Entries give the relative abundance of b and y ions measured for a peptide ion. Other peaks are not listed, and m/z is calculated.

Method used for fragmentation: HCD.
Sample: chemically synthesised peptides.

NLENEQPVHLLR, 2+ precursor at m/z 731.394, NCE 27
175.119 13 y1
228.134 35 b2
288.203 11 y2
357.177 18 b3
401.287 14 y3
471.220 6 b4
496.288 2 y8++
538.346 24 y4
553.309 14 y9++
600.262 14 b5
617.831 27 y10++
637.414 5 y5
674.373 10 y11++
728.321 7 b6
734.467 100 y6
862.526 35 y7
991.568 23 y8
1061.501 7 b9
1105.611 47 y9
1174.585 6 b10
1234.654 35 y10
1287.669 7 b11

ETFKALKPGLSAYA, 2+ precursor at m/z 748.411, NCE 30
231.098 85 b2
253.118 68 y2
378.166 26 b3
411.187 5 y4
506.261 17 b4
559.832 16 y11++
577.298 46 b5
622.356 31 b12++
633.366 33 y12++
678.346 100 y7
690.382 84 b6
703.888 21 b13++
806.441 36 y8
818.477 21 b7
919.525 33 y9
990.562 70 y10
1118.657 22 y11
1243.704 13 b12
1265.725 10 y12

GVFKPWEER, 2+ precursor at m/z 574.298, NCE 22
157.097 4 b2
175.119 7 y1
304.162 38 y2
358.672 1 y5++
422.719 15 y6++
432.261 6 b4
433.204 1 y3
496.253 38 y7++
529.313 1 b5
545.788 2 y8++
619.283 2 y4
716.336 100 y5
844.431 26 y6
973.478 4 b8
991.500 7 y7

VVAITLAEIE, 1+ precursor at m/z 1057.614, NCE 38
148.060 6 y1
199.144 84 b2
261.145 8 y2
270.181 100 b3
383.265 13 b4
484.313 16 b5
597.397 3 b6
668.434 1 b7

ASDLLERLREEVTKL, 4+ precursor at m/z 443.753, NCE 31
159.076 11 b2
274.103 3 b3
381.900 4 y9+++
424.914 3 y10+++
462.609 16 y11+++
500.303 12 y12+++
538.646 6 y13+++
567.656 5 y14+++
572.346 36 y9++
636.867 81 y10++
693.409 100 y11++
749.951 20 y12++
807.465 5 y13++
874.499 1 y7

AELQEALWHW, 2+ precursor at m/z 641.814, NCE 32
201.087 98 b2
205.097 6 y1
314.171 21 b3
342.156 100 y2
442.230 12 b4
485.233 3 y7++
528.235 39 y3
541.775 4 y8++
571.272 4 b5
641.319 23 y4
642.309 8 b6
712.357 38 y5
755.393 1 b7
841.399 54 y6
969.458 22 y7
1082.542 21 y8

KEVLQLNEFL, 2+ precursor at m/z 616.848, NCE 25
132.102 61 y1
258.145 5 b2
279.170 100 y2
356.224 1 b6++
357.213 22 b3
408.213 7 y3
413.245 10 b7++
470.297 31 b4
477.766 81 b8++
522.256 11 y4
551.301 22 b9++
598.356 29 b5
635.340 11 y5
711.440 23 b6
763.398 7 y6
825.483 13 b7
876.483 4 y7
954.525 85 b8
1101.594 24 b9